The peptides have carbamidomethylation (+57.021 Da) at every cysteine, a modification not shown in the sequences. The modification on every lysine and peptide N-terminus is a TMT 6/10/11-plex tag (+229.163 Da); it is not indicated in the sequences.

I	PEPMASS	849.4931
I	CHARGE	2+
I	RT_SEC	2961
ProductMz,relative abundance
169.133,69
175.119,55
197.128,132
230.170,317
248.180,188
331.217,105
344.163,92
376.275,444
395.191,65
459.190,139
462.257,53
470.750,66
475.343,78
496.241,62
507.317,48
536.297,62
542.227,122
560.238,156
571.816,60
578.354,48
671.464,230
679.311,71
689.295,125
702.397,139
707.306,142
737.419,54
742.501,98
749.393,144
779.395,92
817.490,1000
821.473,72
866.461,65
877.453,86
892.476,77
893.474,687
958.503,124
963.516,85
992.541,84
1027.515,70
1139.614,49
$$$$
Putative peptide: TMSM[+15.9949]FLAPVVK (very likely)
Mods: oxidation on M4; Precursor mass error: +3.2 ppm; Matched intensity: 45%; Backbone bonds with an ion: 6 of 10; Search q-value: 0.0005; Taxon: Oceanidesulfovibrio marinus; Neutral mass: 1696.972 Da; Residues whose order the peaks leave open: S3-L6, P8-V9
Fragment annotation:
376.275: y1
475.343: y2
671.464: y4
742.501: y5
331.217: b1
462.257: b2
1027.515: b7
779.395: b5-CH4SO
892.476: b6-CH4SO
963.516: b7-CH4SO
817.490: precursor-CH4SO++
230.170: whole tag

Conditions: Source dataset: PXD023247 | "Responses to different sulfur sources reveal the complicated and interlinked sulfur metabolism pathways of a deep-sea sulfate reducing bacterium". Source species: Oceanidesulfovibrio marinus. Proteins were proteolysed with trypsin. Instrument = Q Exactive Plus; fragmentation = HCD.